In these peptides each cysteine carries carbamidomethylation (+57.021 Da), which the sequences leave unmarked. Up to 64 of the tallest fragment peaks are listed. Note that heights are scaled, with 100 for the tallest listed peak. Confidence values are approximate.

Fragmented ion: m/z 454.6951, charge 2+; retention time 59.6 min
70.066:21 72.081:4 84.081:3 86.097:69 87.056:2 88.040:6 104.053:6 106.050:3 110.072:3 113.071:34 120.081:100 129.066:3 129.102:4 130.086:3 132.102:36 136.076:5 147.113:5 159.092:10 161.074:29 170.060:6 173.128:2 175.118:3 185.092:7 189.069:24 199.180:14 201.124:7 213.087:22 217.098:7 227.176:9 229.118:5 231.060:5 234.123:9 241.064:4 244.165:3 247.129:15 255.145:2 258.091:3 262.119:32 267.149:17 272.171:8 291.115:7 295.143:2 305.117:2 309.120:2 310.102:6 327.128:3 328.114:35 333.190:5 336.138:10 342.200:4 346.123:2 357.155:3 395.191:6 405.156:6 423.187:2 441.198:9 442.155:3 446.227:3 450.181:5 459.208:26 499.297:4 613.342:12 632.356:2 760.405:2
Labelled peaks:
m/z 70.07: imm. P
m/z 86.10: imm. L/I
m/z 87.06: imm. N
m/z 88.04: imm. D
m/z 104.05: imm. M
m/z 120.08: imm. F
m/z 132.10: y1
m/z 161.07: a2
m/z 185.09: int(PD-CO)
m/z 189.07: b2
m/z 213.09: int(PD)
m/z 229.12: y2-H2O
m/z 231.06: int(DD)
m/z 234.12: int(FN-CO)
m/z 247.13: y2
m/z 262.12: int(FN)
m/z 327.13: int(NPD)
m/z 328.11: int(PDD)
m/z 336.14: b3
m/z 441.20: y4-H2O
m/z 442.16: int(NPDD)
m/z 450.18: b4
m/z 459.21: y4
Peptide: GMFNPDDL
Assignment confidence: high
PTMs: none
Molecular formula: C39H57N9O14S
Matched intensity: 67%
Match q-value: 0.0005
Stretches of unproven order: G1-M2, P5-D6

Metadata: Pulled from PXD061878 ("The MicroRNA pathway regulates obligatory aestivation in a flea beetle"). Material from Psylliodes chrysocephalus was analysed. Experimental condition: material: whole body, adult females (pool of 4). Proteolytic enzyme: trypsin. The fragmentation method was HCD, and the measurements were made on Q Exactive.